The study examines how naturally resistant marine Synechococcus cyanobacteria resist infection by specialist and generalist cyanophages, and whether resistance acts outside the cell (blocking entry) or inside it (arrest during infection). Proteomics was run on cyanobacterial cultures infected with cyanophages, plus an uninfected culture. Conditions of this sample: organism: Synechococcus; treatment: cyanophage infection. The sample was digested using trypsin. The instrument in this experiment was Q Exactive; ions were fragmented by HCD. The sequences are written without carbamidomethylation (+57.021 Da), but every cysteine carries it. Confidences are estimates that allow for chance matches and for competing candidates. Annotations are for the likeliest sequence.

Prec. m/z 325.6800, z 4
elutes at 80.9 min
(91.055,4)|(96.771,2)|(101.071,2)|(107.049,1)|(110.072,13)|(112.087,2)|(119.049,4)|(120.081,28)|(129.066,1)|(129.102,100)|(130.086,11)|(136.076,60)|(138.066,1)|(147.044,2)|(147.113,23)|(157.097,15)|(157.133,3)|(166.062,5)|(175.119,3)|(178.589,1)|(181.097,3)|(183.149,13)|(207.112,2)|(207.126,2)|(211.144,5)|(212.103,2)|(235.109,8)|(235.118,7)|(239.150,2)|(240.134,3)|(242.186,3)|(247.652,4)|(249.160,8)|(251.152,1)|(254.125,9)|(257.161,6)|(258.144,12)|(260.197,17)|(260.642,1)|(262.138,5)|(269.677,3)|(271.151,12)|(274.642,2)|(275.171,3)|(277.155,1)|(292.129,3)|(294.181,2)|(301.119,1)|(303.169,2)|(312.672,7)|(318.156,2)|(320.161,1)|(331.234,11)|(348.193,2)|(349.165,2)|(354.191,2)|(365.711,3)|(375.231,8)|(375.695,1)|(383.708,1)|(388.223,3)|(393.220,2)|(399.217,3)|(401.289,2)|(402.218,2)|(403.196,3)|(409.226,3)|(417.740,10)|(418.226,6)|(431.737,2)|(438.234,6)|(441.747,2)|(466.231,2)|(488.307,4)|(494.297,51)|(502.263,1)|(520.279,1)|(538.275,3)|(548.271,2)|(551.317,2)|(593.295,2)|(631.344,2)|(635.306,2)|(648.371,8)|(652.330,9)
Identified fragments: y(1) 147.113; y(2) 275.171; y(3) 438.234; y(4) 551.317; y(5) 648.371; y(6)²⁺ 393.220; y(7)²⁺ 441.747; y(8)⁴⁺ 258.144; b(2) 271.151; b(5) 652.330; b(7)²⁺ 431.737; y(1)-H2O 129.102; y(1)-NH3 130.086; y(2)-H2O 257.161; y(5)-NH3 631.344; b(2)-NH3 254.125; b(5)-NH3 635.306; b(5)-NH3²⁺ 318.156; internal PIYQ 502.263; imm(Q) 101.071; imm(H) 110.072; imm(R-NH3) 112.087; imm(F) 120.081; imm(Y) 136.076
Assignment: NRFPHPIYQK, probability 0.99
Elemental formula: C61H90N18O14
Calculated monoisotopic mass: 1298.6884 Da
Mass error: +1.9 ppm
Bonds covered: 8 of 9
Measured neutral mass: 1298.691 Da